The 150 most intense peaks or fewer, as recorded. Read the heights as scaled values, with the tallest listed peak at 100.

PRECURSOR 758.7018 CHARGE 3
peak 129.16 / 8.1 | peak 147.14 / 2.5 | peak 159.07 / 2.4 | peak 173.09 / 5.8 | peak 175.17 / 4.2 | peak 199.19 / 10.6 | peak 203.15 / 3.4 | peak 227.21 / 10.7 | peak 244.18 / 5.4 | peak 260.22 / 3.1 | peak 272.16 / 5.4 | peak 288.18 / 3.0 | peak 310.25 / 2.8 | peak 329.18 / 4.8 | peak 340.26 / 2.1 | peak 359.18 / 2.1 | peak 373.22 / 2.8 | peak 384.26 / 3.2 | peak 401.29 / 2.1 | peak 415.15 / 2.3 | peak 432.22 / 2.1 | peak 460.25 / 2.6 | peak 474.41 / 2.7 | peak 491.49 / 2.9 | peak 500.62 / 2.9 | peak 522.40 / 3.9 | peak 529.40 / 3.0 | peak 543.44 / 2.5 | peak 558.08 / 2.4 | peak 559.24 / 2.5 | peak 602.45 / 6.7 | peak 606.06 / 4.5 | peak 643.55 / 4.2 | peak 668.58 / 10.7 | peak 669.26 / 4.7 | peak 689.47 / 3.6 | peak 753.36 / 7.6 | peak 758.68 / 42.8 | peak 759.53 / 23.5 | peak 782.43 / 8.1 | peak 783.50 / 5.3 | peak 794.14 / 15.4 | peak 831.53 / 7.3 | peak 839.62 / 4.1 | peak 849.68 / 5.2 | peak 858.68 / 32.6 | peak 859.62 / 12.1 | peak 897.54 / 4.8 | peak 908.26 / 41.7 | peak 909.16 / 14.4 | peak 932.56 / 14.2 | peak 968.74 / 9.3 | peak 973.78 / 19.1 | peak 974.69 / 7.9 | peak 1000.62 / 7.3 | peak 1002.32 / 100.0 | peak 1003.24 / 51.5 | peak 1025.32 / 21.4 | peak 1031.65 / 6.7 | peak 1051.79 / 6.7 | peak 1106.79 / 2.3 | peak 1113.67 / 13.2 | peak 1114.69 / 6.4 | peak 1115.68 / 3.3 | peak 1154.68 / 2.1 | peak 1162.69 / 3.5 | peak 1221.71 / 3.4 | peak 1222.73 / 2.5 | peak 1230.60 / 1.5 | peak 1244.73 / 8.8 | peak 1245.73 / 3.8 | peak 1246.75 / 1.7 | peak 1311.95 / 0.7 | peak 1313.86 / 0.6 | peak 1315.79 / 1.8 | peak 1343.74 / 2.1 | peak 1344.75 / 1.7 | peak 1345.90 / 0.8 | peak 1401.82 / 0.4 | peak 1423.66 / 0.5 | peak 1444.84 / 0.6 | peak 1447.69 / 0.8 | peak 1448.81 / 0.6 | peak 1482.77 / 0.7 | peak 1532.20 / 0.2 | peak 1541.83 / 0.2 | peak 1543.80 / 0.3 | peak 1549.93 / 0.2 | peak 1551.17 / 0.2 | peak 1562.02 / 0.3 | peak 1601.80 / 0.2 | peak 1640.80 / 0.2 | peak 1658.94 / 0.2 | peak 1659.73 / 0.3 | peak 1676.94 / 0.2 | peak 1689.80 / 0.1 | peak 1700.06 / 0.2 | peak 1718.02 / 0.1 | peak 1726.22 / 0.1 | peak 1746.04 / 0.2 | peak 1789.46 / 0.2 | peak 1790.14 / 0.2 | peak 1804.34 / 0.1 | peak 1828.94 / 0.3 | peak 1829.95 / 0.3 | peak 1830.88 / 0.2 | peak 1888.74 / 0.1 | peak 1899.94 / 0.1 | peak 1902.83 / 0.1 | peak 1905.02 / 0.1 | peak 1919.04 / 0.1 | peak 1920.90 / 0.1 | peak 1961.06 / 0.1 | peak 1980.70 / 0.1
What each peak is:
173.09: b2
175.17: y1
244.18: a3
272.16: b3
288.18: y2
329.18: b4
359.18: y3
460.25: b5
522.40: y4
559.24: b6
668.58: y16³⁺
689.47: b12²⁺
782.43: y6
794.14: y12²⁺
858.68: y13²⁺
897.54: y7
908.26: y14²⁺
973.78: y15²⁺
1002.32: y16²⁺
1051.79: y17²⁺
1154.68: y9
Top hit: DGVGMVEYLRKEDMEYALR
Chance of being right: 0.99
Mods: none | Error: +0.7 ppm | Explained intensity: 41% | Cleavages seen: 13 of 18 | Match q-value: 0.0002 | Protein match: Serine/arginine-rich splicing factor 9 (SRSF9, Q13242) | Protein positions: 145-163 | Observed mass: 2273.084 Da | Order taken from the database: D1-G2, Y8-R10, K11-E12, M14-E15

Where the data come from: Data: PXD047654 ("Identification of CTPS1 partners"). The sample was sourced from Homo sapiens. Digest: trypsin. Tandem mass spectra were obtained on Orbitrap Fusion by means of HCD fragmentation. Fragment tolerance: 0.5 m/z.